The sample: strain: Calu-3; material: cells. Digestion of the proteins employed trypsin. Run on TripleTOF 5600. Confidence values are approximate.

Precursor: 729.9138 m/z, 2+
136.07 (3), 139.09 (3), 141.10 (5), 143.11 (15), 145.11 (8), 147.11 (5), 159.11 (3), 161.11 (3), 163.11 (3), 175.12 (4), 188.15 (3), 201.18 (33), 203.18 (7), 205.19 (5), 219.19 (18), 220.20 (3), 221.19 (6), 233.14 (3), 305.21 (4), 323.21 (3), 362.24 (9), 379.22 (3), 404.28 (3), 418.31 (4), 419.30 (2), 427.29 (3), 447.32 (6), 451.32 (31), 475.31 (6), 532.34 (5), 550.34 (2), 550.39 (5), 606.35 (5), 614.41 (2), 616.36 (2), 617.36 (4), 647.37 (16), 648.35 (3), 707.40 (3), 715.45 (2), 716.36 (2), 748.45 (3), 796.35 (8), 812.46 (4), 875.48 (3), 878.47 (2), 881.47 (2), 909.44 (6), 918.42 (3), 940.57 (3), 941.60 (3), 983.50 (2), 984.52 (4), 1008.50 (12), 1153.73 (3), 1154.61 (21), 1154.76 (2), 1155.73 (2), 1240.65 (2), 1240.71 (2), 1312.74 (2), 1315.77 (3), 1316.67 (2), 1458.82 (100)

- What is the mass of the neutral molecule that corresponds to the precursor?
  1457.813 Da = 2 × (m/z − 1.00728).

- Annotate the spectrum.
  - 451.32: y1
- 550.39: y2
- 812.46: y4
- 984.52: y6
- 362.24: b1
- 475.31: b2
- 532.34: b3
- 647.37: b4
- 909.44: b6
- 1008.50: b7
- 447.32: a2
- 1458.82: prec
- 305.21: tag ion

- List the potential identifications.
  - [+304.2054]-GLGDC[+45.9877]LVK[+304.2054]	secure

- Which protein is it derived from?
  ADP/ATP translocase 2 (SLC25A5, P05141), residues 156 to 163 (not unique: other genes encoding it, 1).

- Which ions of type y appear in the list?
  y1, y2, y4 and y6.

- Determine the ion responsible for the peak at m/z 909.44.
  At m/z 909.44: b6, corresponding to the first 6 residues (GLGDCL), charge 1+.